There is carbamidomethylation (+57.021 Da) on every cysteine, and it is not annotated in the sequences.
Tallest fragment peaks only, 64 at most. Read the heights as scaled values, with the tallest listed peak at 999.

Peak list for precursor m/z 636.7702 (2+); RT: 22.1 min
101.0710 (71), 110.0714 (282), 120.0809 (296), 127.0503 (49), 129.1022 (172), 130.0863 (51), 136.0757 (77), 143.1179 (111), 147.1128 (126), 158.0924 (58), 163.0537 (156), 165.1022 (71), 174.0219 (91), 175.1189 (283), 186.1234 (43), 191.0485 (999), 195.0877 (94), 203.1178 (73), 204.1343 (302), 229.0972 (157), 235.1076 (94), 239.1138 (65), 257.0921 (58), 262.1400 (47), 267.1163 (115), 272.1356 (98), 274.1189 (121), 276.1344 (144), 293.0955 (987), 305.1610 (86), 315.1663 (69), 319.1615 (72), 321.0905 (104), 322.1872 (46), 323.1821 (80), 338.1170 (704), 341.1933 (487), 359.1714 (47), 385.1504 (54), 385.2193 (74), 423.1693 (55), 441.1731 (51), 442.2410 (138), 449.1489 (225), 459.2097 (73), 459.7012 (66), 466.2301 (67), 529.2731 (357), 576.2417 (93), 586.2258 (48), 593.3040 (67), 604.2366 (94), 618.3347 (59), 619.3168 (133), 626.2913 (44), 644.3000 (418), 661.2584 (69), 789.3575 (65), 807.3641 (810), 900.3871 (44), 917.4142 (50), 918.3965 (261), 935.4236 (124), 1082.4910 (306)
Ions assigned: y1 +K (147.1128), y2 +G (204.1343), y3 +H (341.1933), y4 +T (442.2410), y5 +S (529.2731), y6 +D (644.3000), y7 +Y (807.3641), y8 +Q (935.4236), y9 +F (1082.4910), b1 +[+43.0058]-M[+15.9949] (191.0485), b2 +F (338.1170), y1-18 (129.1022), y1-17 (130.0863), y2-18 (186.1234), y3-18 (323.1821), y6-18 (626.2913), y7-18 (789.3575), y8-18 (917.4142), y8-17 (918.3965), y8-18^2 (459.2097), y8-17^2 (459.7012), b2-64 (274.1189), b3-17 (449.1489), a1 (163.0537), int(HG) (195.0877), int(TH) (239.1138), int(FQ) (276.1344), int(DSTH) (441.1731), imm. Q (101.0710), imm. H (110.0714), imm. F (120.0809), imm. Y (136.0757)
Leading candidate: [+43.0058]-M[+15.9949]FQYDSTHGK [high, 99%]
PTMs: carbamylation on the N-terminus and oxidation on M1
Formula: C54H77N15O19S
Theoretical neutral mass: 1271.5241 Da
Mass error: +1.4 ppm
Share of listed intensity explained: 67%
Protein: Glyceraldehyde-3-phosphate dehydrogenase (GAPDH, P04406)
Protein positions: 46-55
Protein's organism: Homo sapiens
Residues the ladder does not order: none

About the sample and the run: Material from Homo sapiens was analysed. The sample: clinical group: histologically normal; time: adult; material: kidney; extract: basic reversed-phase peptide fractionation; method: basic reversed-phase fractionation, LTQ Orbitrap Velos; fraction: 04. Ion dissociation was performed by HCD.